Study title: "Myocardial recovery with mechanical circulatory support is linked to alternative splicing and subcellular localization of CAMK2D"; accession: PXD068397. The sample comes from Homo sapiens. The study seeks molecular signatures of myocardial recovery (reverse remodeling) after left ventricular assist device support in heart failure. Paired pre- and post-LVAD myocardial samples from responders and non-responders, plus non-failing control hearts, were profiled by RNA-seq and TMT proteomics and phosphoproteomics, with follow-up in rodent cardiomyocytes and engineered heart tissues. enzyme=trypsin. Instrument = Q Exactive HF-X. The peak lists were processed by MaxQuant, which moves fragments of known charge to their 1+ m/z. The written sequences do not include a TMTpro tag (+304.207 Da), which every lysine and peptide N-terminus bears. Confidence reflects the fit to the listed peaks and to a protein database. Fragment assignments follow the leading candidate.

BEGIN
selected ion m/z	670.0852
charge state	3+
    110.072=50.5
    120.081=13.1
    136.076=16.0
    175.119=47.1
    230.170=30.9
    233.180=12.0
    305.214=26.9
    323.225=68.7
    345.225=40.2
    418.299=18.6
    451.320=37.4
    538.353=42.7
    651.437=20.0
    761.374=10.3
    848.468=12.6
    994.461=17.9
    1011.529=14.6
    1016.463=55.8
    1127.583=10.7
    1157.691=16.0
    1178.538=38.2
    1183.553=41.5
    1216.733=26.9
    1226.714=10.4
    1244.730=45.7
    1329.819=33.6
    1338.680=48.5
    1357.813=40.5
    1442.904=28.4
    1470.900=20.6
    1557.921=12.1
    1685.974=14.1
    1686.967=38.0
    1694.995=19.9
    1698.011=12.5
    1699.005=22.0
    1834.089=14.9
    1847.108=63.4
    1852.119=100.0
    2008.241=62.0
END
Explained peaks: 305.21 -> tag ion; 418.30 -> b1; 451.32 -> y1; 538.35 -> y2; 651.44 -> y3; 1157.69 -> b8; 1216.73 -> a9; 1226.71 -> b9-18; 1244.73 -> b9; 1329.82 -> a10; 1357.81 -> b10; 1442.90 -> a11; 1470.90 -> b11; 1557.92 -> b12; 2008.24 -> parent
Shortlist: {"ITRPTAVNSLISK": "near certain"}
Elemental formula: C77[13C]14H160N20[15N]4O25
Monoisotopic mass: 2007.2338 Da
Precursor error: +0.0 ppm
Share of listed intensity explained: 35%
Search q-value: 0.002
Taxon: Homo sapiens
Observed mass: 2007.234 Da
Order not shown by the fragments: T2-N8